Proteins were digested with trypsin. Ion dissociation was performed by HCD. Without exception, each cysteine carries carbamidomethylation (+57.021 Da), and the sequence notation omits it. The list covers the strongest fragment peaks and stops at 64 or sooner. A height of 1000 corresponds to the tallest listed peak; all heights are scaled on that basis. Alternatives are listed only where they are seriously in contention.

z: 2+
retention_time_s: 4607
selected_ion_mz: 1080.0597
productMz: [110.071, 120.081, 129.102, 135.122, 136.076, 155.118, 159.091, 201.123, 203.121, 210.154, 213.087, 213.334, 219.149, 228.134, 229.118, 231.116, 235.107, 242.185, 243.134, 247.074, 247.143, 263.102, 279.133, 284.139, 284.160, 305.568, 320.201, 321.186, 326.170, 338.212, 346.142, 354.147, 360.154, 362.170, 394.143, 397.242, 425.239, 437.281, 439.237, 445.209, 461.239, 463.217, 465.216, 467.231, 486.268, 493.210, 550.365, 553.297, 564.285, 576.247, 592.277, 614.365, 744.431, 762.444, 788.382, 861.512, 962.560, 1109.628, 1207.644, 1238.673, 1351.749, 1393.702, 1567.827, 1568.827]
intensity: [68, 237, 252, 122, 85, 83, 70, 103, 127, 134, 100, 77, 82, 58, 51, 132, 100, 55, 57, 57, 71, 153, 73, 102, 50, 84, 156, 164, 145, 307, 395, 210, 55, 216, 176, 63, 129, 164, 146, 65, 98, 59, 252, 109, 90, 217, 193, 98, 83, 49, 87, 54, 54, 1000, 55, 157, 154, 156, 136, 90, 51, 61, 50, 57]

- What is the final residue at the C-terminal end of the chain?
  Residue: lysine (K).

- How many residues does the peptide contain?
  The peptide has 19 residues.

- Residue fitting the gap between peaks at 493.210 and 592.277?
  The gap equals 99.067 and corresponds to valine (V), which has a residue mass of 99.068.

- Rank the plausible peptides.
  VMDFVTDLEFTVPDLVQGK[Label:13C(6)]
ID confidence: very strong, 99%

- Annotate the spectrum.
  120.081 -> imm(F), 135.122 -> y1-H2O, 201.123 -> int. VT, 203.121 -> a2, 210.154 -> y2, 213.087 -> int. PD, 219.149 -> int. FV-CO, 228.134 -> int. VQ, 229.118 -> int. DL, 231.116 -> b2, 235.107 -> int. DF-CO, 243.134 -> int. LE, 247.074 -> int. MD, 247.143 -> int. FV, 263.102 -> int. DF, 320.201 -> y3-H2O, 321.186 -> y3-NH3, 326.170 -> int. PDL, 338.212 -> y3, 346.142 -> b3, 362.170 -> int. DFV, 394.143 -> int. MDF, 425.239 -> int. VPDL, 437.281 -> y4, 463.217 -> int. DFVT, 465.216 -> a4, 493.210 -> b4, 550.365 -> y5, 553.297 -> int. PDLVQ, 564.285 -> a5, 592.277 -> b5, 744.431 -> y7-H2O, 762.444 -> y7, 861.512 -> y8, 962.560 -> y9, 1109.628 -> y10, 1238.673 -> y11, 1351.749 -> y12, 1567.827 -> y14, 1568.827 -> y14 M+1

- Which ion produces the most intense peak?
  m/z: 762.444 | Ion: y7 | Description: the last 7 residues (PDLVQGK), charge 1+

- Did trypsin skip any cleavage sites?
  None present.